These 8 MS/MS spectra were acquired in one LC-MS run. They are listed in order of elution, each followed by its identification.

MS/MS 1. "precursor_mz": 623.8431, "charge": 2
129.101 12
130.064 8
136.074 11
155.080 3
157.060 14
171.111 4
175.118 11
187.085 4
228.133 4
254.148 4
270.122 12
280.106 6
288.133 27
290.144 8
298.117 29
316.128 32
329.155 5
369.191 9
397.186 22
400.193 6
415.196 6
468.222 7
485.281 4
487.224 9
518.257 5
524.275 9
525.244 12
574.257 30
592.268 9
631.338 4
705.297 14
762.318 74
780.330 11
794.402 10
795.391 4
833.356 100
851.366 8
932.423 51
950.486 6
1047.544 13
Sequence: KAPGVYIIDDR [good]
Calculated mass: 1245.6717 Da
Bonds covered: 7 of 10
Fragment matches: 136.07 (Y immonium), 175.12 (y1), 290.14 (y2), 518.26 (y4), 524.28 (y9^2+), 631.34 (y5), 794.40 (y6), 950.49 (y8), 1047.54 (y9)

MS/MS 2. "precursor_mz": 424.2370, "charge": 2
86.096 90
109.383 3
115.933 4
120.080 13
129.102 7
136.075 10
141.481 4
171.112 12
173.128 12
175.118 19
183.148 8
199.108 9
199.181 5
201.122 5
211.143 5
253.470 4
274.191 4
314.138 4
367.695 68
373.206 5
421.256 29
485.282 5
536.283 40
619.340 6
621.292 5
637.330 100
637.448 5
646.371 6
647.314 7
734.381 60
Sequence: IPTDFVR [firm]
Calculated mass: 846.4600 Da
Bonds covered: 6 of 6
Fragment matches: 86.10 (L/I immonium), 120.08 (F immonium), 171.11 (internal PT-28), 175.12 (y1), 183.15 (a2), 199.11 (internal PT), 211.14 (b2), 274.19 (y2), 367.70 (y6^2+), 421.26 (y3), 536.28 (y4), 637.33 (y5), 734.38 (y6)

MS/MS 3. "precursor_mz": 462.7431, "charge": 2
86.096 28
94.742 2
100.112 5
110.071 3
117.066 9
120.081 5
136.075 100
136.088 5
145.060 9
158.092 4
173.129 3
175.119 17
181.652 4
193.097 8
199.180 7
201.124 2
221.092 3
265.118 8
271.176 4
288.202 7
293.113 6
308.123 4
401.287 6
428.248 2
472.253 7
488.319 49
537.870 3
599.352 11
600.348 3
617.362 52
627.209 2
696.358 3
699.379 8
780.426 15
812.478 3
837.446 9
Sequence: SGYESLLR [firm]
Calculated mass: 923.4712 Da
Bonds covered: 7 of 7
Fragment matches: 86.10 (L/I immonium), 117.07 (a2), 136.08 (Y immonium), 145.06 (b2), 158.09 (y1-17), 173.13 (internal SL-28), 175.12 (y1), 193.10 (internal GY-28), 201.12 (internal SL), 221.09 (internal GY), 265.12 (internal YE-28), 271.18 (y2-17), 288.20 (y2), 293.11 (internal YE), 308.12 (b3), 401.29 (y3), 488.32 (y4), 599.35 (y5-18), 617.36 (y5), 780.43 (y6), 837.45 (y7)

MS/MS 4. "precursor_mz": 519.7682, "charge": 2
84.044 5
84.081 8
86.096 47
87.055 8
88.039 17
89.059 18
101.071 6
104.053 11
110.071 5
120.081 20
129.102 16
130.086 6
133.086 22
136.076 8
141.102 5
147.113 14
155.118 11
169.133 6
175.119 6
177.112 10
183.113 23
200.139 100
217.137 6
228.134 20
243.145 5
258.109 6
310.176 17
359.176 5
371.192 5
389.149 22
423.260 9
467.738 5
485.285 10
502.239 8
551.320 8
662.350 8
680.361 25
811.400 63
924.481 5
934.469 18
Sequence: NLMEQLYK [firm]
Calculated mass: 1037.5216 Da
Bonds covered: 7 of 7
Fragment matches: 84.04 (E-18 immonium), 84.08 (K-17 immonium), 86.10 (L/I immonium), 87.06 (a1), 101.07 (Q immonium), 104.05 (M immonium), 129.10 (y1-18), 130.09 (y1-17), 136.08 (Y immonium), 147.11 (y1), 200.14 (a2), 228.13 (b2), 258.11 (internal EQ), 310.18 (y2), 359.18 (b3), 371.19 (internal EQL), 389.15 (internal MEQ), 423.26 (y3), 551.32 (y4), 662.35 (y5-18), 680.36 (y5), 811.40 (y6), 924.48 (y7)

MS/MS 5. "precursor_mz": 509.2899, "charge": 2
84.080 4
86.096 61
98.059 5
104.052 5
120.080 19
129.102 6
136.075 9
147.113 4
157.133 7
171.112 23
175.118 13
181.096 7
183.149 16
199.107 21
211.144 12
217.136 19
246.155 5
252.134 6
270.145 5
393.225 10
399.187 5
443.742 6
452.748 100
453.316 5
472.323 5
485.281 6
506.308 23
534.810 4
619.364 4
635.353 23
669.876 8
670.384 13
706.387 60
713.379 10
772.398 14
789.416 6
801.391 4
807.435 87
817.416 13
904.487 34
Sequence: IPTAELFAR [firm]
Calculated mass: 1016.5655 Da
Bonds covered: 8 of 8
Fragment matches: 86.10 (L/I immonium), 120.08 (F immonium), 171.11 (internal PT-28), 175.12 (y1), 181.10 (internal PT-18), 183.15 (a2), 199.11 (internal PT), 211.14 (b2), 246.16 (y2), 252.13 (internal PTA-18), 270.15 (internal PTA), 393.23 (y3), 399.19 (internal PTAE), 443.74 (y8-18^2+), 452.75 (y8^2+), 506.31 (y4), 635.35 (y5), 706.39 (y6), 807.44 (y7), 904.49 (y8)

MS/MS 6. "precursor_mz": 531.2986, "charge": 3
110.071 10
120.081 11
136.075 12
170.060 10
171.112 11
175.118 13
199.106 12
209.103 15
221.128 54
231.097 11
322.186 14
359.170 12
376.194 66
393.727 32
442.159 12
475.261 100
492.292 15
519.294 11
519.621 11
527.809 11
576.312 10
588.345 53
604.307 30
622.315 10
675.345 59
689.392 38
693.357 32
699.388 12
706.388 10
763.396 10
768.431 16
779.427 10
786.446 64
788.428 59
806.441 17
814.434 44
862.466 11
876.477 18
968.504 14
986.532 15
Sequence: EELLHALPTLVNSR [firm]
Calculated mass: 1590.8730 Da
Bonds covered: 8 of 13
Fragment matches: 110.07 (H immonium), 171.11 (internal PT-28), 175.12 (y1), 199.11 (internal PT), 209.10 (internal HA), 231.10 (a2), 322.19 (internal LHA), 359.17 (y3-17), 376.19 (y3), 393.73 (y7^2+), 475.26 (y4), 588.35 (y5), 604.31 (b5-18), 622.32 (b5), 675.35 (b6-18), 689.39 (y6), 693.36 (b6), 768.43 (y7-18), 786.45 (y7), 788.43 (b7-18), 806.44 (b7), 986.53 (b9-18)

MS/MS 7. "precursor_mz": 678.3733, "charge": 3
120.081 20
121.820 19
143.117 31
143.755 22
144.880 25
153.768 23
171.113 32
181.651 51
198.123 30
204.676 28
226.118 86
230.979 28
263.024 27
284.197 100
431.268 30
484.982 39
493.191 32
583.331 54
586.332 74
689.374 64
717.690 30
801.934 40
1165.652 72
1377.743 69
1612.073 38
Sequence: GLLFPQPDPETHIISQLK [good]
Calculated mass: 2032.0993 Da
Bonds covered: 5 of 17
Fragment matches: 120.08 (F immonium), 143.12 (a2), 171.11 (b2), 198.12 (internal PQ-28), 226.12 (internal PQ), 284.20 (b3), 431.27 (b4), 583.33 (y10^2+), 689.37 (y12^2+), 801.93 (y14^2+), 1165.65 (y10), 1377.74 (y12)

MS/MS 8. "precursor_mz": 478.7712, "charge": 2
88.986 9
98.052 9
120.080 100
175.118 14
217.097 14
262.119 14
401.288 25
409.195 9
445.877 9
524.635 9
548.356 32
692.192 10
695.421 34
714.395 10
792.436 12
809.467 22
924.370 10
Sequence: FNFFLLR [firm]
Calculated mass: 955.5280 Da
Bonds covered: 5 of 6
From protein: Serine/threonine-protein phosphatase PP1 isozyme 6 (TOPP6, P48486)
Fragment matches: 120.08 (F immonium), 175.12 (y1), 262.12 (b2), 401.29 (y3), 548.36 (y4), 695.42 (y5), 792.44 (y6-17), 809.47 (y6)

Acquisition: Origin (species): Arabidopsis thaliana. Sample conditions: material: seedlings; time: 1 week old; genotype: gyf-1 complemented with pGYF1-GYF1-GFP; treatment: GFP-Trap pull-down; extract: GFP-Trap immunoprecipitate, on-bead digest. The peptides result from digestion with trypsin. Fragmentation: HCD; instrument: Orbitrap Eclipse.